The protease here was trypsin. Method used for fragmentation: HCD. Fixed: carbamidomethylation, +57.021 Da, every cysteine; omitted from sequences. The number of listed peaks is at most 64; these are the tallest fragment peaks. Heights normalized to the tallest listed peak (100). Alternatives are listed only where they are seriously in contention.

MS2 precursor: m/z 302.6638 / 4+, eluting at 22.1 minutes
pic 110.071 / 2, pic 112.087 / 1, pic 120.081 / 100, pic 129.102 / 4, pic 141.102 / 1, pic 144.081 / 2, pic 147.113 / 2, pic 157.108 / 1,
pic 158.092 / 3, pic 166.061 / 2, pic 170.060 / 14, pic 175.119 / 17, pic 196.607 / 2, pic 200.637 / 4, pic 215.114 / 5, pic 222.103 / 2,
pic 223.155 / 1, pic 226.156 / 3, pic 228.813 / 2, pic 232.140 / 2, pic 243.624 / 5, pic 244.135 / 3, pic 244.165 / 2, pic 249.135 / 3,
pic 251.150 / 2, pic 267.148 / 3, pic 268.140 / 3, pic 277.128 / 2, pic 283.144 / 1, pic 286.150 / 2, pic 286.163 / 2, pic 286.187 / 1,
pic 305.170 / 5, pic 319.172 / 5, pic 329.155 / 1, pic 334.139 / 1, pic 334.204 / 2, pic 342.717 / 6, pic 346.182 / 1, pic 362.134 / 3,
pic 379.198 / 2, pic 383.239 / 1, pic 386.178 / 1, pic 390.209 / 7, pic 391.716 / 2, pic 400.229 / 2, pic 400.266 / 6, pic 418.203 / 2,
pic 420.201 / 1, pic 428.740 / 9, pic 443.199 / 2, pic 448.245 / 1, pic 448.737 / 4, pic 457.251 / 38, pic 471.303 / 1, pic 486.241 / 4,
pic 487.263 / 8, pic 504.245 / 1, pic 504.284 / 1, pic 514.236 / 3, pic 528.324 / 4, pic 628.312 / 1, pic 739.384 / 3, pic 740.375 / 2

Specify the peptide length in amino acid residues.
Length: 11 residues.

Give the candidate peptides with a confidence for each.
FFGGDRGAPKR
Estimated probability: 99%

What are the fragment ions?
immonium F (120.08), y9++ (457.25), y1+ (175.12), y8++ (428.74), y6++ (342.72), y3+ (400.27), y9+++ (305.17), y5+ (528.32), y9-NH3++ (448.74), y3++ (200.64), y1-NH3+ (158.09), a2+ (267.15), PK internal (226.16), y6+++ (228.81), y7++ (400.23), y8+++ (286.16), y6-NH3++ (334.20), y7-NH3++ (391.72), y3-NH3+ (383.24), y9-H2O++ (448.25), GGDR internal (386.18), GDR internal (329.16), y2-NH3+ (286.19), y4+ (471.30), y1-H2O+ (157.11), immonium R-NH3 (112.09)

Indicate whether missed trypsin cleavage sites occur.
2 altogether: after R6 and K10.

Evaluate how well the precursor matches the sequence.
The calculated value is m/z 302.6637, and the resulting error is +0.3 ppm.